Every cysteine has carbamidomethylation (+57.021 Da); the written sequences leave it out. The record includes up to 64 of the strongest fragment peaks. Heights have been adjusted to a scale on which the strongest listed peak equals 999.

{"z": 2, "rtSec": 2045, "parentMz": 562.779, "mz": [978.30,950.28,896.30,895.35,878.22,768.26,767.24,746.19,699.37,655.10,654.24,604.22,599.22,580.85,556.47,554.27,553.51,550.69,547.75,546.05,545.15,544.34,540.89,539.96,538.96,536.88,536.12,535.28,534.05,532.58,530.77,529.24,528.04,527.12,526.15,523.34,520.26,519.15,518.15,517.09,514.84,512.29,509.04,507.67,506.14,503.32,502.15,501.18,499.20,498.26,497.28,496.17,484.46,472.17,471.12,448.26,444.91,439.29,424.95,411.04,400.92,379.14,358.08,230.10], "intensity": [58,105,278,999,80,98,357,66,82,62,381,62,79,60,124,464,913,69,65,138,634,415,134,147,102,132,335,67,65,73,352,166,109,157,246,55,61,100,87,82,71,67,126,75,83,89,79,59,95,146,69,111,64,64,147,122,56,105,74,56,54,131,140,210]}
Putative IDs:
1. TQQLQM(+15.99)GFR	0.99
Calculated mass: 1123.5444 Da
Backbone bonds with an ion: 7 of 8
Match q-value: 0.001
Protein: 23S rRNA (uracil(1939)-C(5))-methyltransferase RlmD (rlmD, Q8XED8)
Location: 141-149
Protein's organism: Escherichia coli
Measured neutral mass: 1123.543 Da
Marked peaks: 379.14 (y3), 526.15 (y4), 654.24 (y5), 767.24 (y6), 895.35 (y7), 448.26 (y7^2), 512.29 (y8^2), 230.10 (b2), 358.08 (b3), 471.12 (b4), 599.22 (b5), 746.19 (b6), 950.28 (b8), 553.51 (p-18^2), 472.17 (b4 13C), 655.10 (y5 13C), 768.26 (y6 13C), 896.30 (y7 13C)

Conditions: Sample: Escherichia coli. Recorded for this sample: method: C18 nanoLC, Orbitrap Fusion Lumos, positive mode, DDA CID. The enzyme used for digestion was trypsin. Ions fragmented via CID. Fragment tolerance: 0.5 m/z.